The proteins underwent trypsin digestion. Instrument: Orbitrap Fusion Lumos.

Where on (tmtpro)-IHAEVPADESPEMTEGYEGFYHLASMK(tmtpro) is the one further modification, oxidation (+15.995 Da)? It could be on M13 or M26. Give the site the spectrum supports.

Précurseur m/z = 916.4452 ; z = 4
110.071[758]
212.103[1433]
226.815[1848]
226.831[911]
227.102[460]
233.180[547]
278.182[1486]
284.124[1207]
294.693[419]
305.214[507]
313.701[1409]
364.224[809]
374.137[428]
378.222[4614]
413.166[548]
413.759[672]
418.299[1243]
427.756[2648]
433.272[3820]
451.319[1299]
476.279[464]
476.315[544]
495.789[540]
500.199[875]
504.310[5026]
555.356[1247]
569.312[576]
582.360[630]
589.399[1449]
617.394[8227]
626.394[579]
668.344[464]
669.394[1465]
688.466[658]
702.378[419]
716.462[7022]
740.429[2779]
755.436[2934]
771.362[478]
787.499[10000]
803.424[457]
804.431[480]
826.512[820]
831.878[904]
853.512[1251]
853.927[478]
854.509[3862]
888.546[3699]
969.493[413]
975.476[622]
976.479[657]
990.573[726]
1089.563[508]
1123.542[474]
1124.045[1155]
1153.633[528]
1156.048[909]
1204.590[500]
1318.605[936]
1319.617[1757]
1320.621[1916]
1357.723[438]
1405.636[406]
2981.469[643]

The site of modification is M13; the peptide is (tmtpro)-IHAEVPADESPEM(ox)TEGYEGFYHLASMK(tmtpro). y3 at 669.394, y4 at 740.429 and y5 at 853.512 will fit M13 but will not fit M26.

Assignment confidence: 99%
Peak annotations: imm H 110.071, b2²⁺ 278.182, int(PAD) 284.124, cleaved tag 305.214, b3²⁺ 313.701, int(PEM(ox)) 374.137, b4²⁺ 378.222, int(PADE) 413.166, b1 418.299, b5²⁺ 427.756, y1 451.319, b6²⁺ 476.279, y6²⁺ 495.789, int(PADES) 500.199, b2 555.356, b8²⁺ 569.312, y2 582.360, b3 626.394, b10-H2O²⁺ 668.344, y3 669.394, y4 740.429, b4 755.436, a5 826.512, y5 853.512, y12²⁺ 853.927, b5 854.509, y6 990.573, y7 1153.633, y9 1357.723, b22²⁺ 1405.636